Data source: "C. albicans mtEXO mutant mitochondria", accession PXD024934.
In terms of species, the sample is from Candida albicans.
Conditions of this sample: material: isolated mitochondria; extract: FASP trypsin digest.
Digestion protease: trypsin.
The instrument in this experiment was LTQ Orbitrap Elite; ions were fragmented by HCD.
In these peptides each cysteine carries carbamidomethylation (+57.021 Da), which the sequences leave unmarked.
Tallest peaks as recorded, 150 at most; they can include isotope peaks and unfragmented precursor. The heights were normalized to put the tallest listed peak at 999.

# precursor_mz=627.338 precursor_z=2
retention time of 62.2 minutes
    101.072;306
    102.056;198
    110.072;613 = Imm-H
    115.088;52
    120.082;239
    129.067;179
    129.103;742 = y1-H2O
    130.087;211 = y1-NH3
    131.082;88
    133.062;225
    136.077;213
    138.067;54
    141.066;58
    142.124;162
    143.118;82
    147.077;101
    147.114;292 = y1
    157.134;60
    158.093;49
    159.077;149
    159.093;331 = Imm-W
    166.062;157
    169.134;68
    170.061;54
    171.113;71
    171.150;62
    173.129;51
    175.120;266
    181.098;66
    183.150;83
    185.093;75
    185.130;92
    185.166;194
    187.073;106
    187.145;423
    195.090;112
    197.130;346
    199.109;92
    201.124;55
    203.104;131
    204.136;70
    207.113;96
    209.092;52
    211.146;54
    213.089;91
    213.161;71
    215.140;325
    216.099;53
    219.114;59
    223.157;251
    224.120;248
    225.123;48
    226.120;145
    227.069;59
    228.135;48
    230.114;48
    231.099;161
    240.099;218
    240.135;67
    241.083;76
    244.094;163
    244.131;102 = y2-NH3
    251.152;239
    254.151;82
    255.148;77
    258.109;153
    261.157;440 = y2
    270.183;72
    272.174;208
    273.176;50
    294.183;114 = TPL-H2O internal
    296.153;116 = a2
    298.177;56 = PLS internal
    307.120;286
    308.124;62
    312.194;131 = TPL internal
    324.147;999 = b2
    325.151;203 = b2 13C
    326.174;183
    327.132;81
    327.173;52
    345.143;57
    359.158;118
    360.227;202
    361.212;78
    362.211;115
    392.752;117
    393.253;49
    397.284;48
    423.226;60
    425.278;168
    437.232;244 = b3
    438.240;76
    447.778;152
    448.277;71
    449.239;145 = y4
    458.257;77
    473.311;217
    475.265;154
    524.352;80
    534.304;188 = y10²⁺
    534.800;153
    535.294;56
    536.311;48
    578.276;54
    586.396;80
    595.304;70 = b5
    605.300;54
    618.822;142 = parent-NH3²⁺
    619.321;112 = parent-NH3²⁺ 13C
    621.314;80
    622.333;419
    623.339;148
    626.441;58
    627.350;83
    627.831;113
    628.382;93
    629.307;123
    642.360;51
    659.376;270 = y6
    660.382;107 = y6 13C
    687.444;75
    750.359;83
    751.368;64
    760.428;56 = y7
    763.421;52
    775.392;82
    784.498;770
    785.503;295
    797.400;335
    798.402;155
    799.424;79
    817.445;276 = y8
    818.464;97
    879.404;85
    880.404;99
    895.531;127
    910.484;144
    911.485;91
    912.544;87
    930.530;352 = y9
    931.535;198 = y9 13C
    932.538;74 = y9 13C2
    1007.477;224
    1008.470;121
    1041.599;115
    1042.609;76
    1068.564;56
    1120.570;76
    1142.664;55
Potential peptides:
  WHLGTPLSTNK [99%]
Calculated monoisotopic mass: 1252.6564 Da
Share of listed intensity explained: 30%
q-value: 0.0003
Organism: Candida albicans
Observed mass: 1252.661 Da
Residues the ladder does not order: P6-L7, S8-T9
Probable co-eluting peptide: DQQEEYWPR, charge 2, m/z 625.78; its peaks: y1 at 175.120 | b2 at 244.094 | y2 at 272.174 | y3 at 458.257 | y4 at 621.314 | y5 at 750.359 | y6 at 879.404